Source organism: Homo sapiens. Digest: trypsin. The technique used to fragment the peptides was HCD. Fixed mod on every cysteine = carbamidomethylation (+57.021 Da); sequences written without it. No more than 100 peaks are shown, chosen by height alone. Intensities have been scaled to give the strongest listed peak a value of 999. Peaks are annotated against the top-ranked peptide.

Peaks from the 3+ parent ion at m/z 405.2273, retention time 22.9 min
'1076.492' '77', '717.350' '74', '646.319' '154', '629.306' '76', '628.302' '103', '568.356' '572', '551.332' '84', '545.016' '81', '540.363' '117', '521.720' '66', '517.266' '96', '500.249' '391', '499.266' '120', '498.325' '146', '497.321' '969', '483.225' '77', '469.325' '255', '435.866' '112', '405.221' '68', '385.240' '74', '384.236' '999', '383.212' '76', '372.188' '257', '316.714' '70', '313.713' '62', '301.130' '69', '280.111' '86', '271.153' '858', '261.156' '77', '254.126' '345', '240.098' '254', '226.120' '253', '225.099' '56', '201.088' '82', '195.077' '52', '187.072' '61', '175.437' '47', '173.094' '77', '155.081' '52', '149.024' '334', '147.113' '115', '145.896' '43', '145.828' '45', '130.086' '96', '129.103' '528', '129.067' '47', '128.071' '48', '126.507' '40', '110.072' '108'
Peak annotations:
y1-H2O	129.103
y1-NH3	130.086
y1	147.113
internal AE-CO	173.094
internal AE	201.088
b2-NH3	254.126
y2	261.156
b2	271.153
y3-NH3	372.188
b3	384.236
b3 13C	385.240
a4	469.325
b4	497.321
b4 13C	498.325
y4-H2O	499.266
y4-NH3	500.249
y4	517.266
a5	540.363
b5-NH3	551.332
b5	568.356
y5-H2O	628.302
y5-H2O 13C	629.306
y5	646.319
y6	717.350
First choice: (+43.01)-ARLLAEQQNK 0.99
PTMs: carbamylation on the N-terminus | Formula: C50H88N18O17 | Calculated mass: 1212.6575 Da | Precursor mass error: +2.1 ppm | Intensity explained: 74% | Protein match: Splicing factor C9orf78 (C9orf78, Q9NZ63) | Taxon: Homo sapiens | Observed mass: 1212.660 Da | Order taken from the database: A1-R2